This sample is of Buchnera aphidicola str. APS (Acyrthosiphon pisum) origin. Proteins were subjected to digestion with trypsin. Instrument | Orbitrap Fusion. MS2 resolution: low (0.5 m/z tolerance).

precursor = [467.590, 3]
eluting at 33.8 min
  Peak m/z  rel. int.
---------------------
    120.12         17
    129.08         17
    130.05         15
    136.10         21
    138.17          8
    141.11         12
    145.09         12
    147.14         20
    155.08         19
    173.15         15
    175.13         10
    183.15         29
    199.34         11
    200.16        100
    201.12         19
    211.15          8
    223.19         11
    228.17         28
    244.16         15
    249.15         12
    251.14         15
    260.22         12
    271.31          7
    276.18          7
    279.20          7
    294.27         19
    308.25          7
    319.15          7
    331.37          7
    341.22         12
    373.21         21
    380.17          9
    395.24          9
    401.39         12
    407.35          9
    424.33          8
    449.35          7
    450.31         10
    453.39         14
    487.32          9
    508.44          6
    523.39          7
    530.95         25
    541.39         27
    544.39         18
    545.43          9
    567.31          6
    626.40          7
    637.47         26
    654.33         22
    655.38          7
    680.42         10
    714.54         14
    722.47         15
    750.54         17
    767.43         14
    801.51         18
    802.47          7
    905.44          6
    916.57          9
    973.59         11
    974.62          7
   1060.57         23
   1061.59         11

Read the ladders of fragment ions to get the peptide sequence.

Given a precursor m/z of 467.590 and a charge of 3+, the neutral mass equals 1399.748 Da.

Take water plus a proton (19.018) as the start and read the y series from the C-terminus:
y1 147.14: +128.12 = K/Q
y2 294.27: +147.13 = F
y3 407.35: +113.08 = L/I
y4 544.39: +137.04 = H
y6 714.54: +170.15 = a gap that fits A + V, or G + L/I (order open)
y7 801.51: +86.97 = S
y8 916.57: +115.06 = D
y9 973.59: +57.02 = G
y10 1060.57: +86.98 = S
From the last y ion to the whole peptide (MH+): 340.19 = unidentified residues

b ions read from the N-terminal end; the starting point is a proton (1.007):
b2 228.17: +227.16 = a gap that fits A + R, or K/Q + V, or L/I + N (order open)
b3 341.22: +113.05 = L/I

That gives [gap 227.16]LSGDS[gap 170.15]HLF(K/Q); these steps do not settle the rest. Any L could be I.

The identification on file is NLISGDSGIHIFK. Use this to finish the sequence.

The gap of 227.16 is NL, calculated 227.127.
The gap of 170.15 is GI, calculated 170.106.
Total: 1399.746 Da calculated, 1399.748 Da from the precursor.

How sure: near certain, 99%
Interpreted peaks:
  120.12 imm F
  147.14 y1
  200.16 a2
  211.15 b2-NH3
  228.17 b2
  276.18 y2-H2O
  294.27 y2
  341.22 b3
  401.39 y7 2+
  407.35 y3
  487.32 y9 2+
  530.95 y10 2+
  544.39 y4
  714.54 y6
  801.51 y7
  802.47 y7 isotope
  916.57 y8
  973.59 y9
  974.62 y9 isotope
  1060.57 y10
  1061.59 y10 isotope